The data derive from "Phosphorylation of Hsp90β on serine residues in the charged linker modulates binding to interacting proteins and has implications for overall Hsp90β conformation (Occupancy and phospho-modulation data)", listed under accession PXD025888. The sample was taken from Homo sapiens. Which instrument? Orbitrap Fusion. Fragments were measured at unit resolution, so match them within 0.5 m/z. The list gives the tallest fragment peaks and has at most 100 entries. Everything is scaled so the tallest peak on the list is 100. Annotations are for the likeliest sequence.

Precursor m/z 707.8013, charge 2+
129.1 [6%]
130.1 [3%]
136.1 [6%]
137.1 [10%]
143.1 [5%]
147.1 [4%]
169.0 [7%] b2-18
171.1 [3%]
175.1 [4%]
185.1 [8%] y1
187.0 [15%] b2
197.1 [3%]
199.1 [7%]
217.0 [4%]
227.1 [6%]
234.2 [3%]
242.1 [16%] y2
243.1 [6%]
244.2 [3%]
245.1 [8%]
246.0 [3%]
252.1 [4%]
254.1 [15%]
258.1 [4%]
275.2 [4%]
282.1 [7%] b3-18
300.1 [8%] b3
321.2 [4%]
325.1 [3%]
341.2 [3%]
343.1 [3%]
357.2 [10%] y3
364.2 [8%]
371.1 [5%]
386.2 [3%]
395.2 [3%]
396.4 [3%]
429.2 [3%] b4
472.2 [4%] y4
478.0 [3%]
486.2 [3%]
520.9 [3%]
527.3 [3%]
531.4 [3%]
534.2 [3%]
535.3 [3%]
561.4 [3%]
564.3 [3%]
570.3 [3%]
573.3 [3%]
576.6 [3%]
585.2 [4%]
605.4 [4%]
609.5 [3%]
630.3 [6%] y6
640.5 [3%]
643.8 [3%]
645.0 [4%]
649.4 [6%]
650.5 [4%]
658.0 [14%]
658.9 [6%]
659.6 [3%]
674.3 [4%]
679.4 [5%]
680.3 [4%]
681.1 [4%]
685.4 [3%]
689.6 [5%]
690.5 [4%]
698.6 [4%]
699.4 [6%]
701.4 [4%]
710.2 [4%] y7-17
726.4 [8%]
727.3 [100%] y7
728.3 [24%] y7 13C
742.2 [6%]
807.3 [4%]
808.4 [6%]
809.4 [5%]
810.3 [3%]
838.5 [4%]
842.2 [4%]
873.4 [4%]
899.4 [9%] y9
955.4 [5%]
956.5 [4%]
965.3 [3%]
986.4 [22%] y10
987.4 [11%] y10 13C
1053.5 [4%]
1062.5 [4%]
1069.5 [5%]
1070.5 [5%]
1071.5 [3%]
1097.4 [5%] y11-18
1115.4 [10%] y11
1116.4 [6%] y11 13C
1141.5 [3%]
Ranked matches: {"EGIESGDPGTDDGR[Label:13C(6)15N(4)]": "high"}
Modified residues: a heavy SILAC label on R14 | Calculated monoisotopic mass: 1413.5883 Da | Mass error: -0.2 ppm | Cleavages seen: 10 of 13 | Taxon: Homo sapiens